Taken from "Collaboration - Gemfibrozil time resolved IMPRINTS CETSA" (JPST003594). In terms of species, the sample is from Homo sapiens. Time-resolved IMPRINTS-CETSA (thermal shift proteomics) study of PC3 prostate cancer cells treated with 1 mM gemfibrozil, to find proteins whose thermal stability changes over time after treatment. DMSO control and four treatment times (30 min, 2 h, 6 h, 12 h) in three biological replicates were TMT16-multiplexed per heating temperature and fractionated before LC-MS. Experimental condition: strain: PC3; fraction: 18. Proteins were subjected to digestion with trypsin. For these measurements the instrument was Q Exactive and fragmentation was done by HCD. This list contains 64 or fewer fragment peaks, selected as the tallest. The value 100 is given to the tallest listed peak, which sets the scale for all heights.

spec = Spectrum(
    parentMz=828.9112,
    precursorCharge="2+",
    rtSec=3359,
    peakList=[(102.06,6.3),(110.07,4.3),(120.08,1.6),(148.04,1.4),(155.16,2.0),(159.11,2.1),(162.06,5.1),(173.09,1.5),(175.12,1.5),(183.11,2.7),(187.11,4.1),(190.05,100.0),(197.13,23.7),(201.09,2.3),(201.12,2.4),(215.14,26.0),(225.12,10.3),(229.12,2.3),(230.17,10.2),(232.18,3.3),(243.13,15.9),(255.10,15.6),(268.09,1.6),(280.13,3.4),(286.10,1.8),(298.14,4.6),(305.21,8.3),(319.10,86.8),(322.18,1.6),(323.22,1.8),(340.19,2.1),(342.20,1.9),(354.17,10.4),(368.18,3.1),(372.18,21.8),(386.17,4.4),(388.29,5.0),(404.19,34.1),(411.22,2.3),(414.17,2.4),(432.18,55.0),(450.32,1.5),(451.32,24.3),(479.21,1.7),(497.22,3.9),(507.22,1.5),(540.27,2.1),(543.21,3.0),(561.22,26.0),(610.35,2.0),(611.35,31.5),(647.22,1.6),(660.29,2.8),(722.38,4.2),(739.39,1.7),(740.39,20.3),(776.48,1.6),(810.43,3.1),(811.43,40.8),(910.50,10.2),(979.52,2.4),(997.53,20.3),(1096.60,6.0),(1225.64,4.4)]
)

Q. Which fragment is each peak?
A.
immonium E: 102.06
int VS-CO: 159.11
a1+: 162.06
int AE-CO: 173.09
int VS: 187.11
b1+: 190.05
int AE: 201.09
int EV-CO: 201.12
int EI-CO: 215.14
int EI-H2O: 225.12
int EV: 229.12
int EI: 243.13
b2-CH4SO+: 255.10
intact tag: 305.21
b2+: 319.10
int IEV: 342.20
int EIE-H2O: 354.17
b3-CH4SO+: 368.18
int EIE: 372.18
a3+: 404.19
b3-H2O+: 414.17
b3+: 432.18
y1+: 451.32
b4-CH4SO+: 497.22
b4-H2O+: 543.21
b4+: 561.22
y2+: 611.35
b5+: 660.29
y3-H2O+: 722.38
y3+: 740.39
y4+: 811.43
y5+: 910.50
y6-H2O+: 979.52
y6+: 997.53
y7+: 1096.60
y8+: 1225.64

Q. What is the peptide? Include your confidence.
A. {"[+42.0106]-M[+15.9949]EIEVSVAEC[+57.0215]K[+304.2071]": 0.99}

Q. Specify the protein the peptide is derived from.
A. PALM2-AKAP2 fusion protein (PALM2AKAP2, Q9Y2D5), residues 232 to 242.